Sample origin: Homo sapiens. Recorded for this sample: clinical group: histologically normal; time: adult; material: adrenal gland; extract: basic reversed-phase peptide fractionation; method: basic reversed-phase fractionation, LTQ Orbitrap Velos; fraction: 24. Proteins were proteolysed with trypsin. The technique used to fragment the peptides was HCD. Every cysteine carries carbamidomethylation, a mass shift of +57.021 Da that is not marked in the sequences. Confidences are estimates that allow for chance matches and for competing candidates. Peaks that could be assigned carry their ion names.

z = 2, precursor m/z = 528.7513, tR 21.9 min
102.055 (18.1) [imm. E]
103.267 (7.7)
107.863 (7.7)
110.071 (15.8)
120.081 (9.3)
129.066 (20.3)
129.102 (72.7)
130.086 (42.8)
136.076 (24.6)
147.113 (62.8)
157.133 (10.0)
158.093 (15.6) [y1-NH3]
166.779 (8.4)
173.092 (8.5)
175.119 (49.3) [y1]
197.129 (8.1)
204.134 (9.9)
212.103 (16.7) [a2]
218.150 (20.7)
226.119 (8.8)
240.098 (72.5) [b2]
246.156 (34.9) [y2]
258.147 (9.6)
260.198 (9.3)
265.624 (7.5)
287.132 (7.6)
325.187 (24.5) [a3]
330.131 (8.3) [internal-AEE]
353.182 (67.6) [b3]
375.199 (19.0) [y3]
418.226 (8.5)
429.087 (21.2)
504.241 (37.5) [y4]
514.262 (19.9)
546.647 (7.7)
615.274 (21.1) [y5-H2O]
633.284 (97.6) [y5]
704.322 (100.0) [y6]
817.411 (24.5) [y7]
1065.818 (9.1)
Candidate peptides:
* (-17.03)-QQLAEEEAR (confidence 0.99)
Molecular formula: C43H69N13O18
Theoretical neutral mass: 1055.4884 Da
Source protein: Inverted formin-2 (INF2, Q27J81)